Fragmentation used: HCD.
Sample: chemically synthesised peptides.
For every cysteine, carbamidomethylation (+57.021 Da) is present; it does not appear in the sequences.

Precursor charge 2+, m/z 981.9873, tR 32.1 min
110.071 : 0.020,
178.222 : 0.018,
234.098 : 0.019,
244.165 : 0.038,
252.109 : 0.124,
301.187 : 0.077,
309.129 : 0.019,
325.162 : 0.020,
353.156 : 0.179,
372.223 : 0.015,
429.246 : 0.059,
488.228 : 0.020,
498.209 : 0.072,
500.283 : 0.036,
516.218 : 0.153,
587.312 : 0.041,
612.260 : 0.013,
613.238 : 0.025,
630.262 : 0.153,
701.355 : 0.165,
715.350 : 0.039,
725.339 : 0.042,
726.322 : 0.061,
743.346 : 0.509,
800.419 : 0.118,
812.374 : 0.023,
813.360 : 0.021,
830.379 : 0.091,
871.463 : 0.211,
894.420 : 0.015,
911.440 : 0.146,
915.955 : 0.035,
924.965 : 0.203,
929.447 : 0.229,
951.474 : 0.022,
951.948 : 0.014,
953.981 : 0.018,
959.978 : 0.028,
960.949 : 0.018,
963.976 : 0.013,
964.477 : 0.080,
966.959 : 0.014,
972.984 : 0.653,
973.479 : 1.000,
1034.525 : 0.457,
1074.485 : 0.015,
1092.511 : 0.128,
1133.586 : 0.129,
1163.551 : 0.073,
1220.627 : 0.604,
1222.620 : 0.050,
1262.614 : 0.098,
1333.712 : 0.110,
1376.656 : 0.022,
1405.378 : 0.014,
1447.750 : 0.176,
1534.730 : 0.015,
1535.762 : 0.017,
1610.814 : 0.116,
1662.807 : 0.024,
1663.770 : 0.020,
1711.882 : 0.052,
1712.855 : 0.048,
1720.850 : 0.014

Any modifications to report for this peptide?
No reportable modification.

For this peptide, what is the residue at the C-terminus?
That is lysine (K).

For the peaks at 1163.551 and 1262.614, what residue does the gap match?
They sit 99.063 apart, and that matches valine (V) (residue mass 99.068).

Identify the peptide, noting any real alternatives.
GGHTYNISVYAVNSAGAGPK 0.99

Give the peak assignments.
110.07 immonium H; 234.10 b3-H2O; 244.17 y2; 252.11 b3; 301.19 y3; 325.16 a4; 353.16 b4; 372.22 y4; 429.25 y5; 488.23 a5; 498.21 b5-H2O; 500.28 y6; 516.22 b5; 587.31 y7; 613.24 b6-NH3; 630.26 b6; 701.36 y8; 715.35 a7; 725.34 b7-H2O; 726.32 b7-NH3; 743.35 b7; 800.42 y9; 812.37 b8-H2O; 813.36 b8-NH3; 830.38 b8; 871.46 y10; 911.44 b9-H2O; 915.96 y18-H2O 2+; 924.97 y18 2+; 929.45 b9; 972.98 precursor-H2O 2+; 973.48 precursor-NH3 2+; 1034.53 y11; 1092.51 b10; 1133.59 y12; 1163.55 b11; 1220.63 y13; 1262.61 b12; 1333.71 y14; 1376.66 b13; 1447.75 y15; 1534.73 b15; 1610.81 y16